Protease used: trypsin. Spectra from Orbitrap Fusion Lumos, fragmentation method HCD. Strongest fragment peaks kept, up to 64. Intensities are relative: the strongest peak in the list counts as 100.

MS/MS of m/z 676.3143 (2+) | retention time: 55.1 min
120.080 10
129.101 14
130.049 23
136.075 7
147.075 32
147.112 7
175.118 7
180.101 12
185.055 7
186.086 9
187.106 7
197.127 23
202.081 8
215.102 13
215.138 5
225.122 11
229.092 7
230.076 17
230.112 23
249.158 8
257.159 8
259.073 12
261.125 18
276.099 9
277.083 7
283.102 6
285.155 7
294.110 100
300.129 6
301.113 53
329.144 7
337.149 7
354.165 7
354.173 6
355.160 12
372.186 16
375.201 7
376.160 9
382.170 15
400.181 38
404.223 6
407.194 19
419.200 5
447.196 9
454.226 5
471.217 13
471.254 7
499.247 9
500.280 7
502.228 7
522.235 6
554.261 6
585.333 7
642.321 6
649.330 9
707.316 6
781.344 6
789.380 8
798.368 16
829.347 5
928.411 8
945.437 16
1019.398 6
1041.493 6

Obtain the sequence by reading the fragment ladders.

The 2+ precursor ion, m/z 676.3143, has neutral mass 1350.614 Da.

y ladder, read from the C-terminal end, beginning with water plus a proton (19.018):
y1 147.075: +128.057 = Q
y2 294.110: +147.035 = M(+15.99)
y3 407.194: +113.084 = L/I
y4 554.261: +147.067 = F
From the last y ion to the intact peptide (MH+): 797.36 = a gap that this step does not resolve

b series, N-terminal end first, starting from the mass of a proton (1.007):
b2 215.102: +214.095 = a gap consistent with D + V
b(n) 329.144: +114.042 = maybe N, or G + G
b(n) 400.181: +71.037 = A
b(n) 499.247: +99.066 = V
b(n) 798.368: +299.121 = a gap that this step does not resolve
b(n) 945.437: +147.069 = F
Step from the final b ion to the whole peptide (MH+ - H2O): 388.17 = a gap that this step does not resolve

So far the sequence reads [gap 214.095][gap 114.042]AV[gap 299.121]FLM[Oxidation]Q, with masses in place of the unread parts. Each L may be isoleucine.

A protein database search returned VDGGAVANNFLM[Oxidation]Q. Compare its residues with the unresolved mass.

- VD: calculated 214.095, observed 214.095
- GG: calculated 114.043, observed 114.042
- ANN: calculated 299.123, observed 299.121
Calculated mass 1350.624 Da; observed 1350.614 Da.

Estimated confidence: 0.99
Fragment ions: 147.075 is y(1)+ | 294.110 is y(2)+ | 407.194 is y(3)+ | 554.261 is y(4)+ | 215.102 is b(2)+ | 329.144 is b(4)+ | 400.181 is b(5)+ | 499.247 is b(6)+ | 798.368 is b(9)+ | 945.437 is b(10)+ | 130.049 is y(1)-NH3+ | 230.112 is y(2)-CH4SO+ | 276.099 is y(2)-H2O+ | 277.083 is y(2)-NH3+ | 789.380 is y(7)-CH4SO+ | 382.170 is b(5)-H2O+ | 781.344 is b(9)-NH3+ | 928.411 is b(10)-NH3+ | 1041.493 is b(11)-NH3+ | 187.106 is a(2)+ | 372.186 is a(5)+ | 471.254 is a(6)+ | 186.086 is int AN | 229.092 is int NN | 230.076 is int DGG | 261.125 is int LM[Oxidation] | 285.155 is int VAN | 300.129 is int ANN | 301.113 is int DGGA | 375.201 is int NFL | 376.160 is int NNF | 447.196 is int ANNF | 522.235 is int NFLM[Oxidation] | 120.080 is F immonium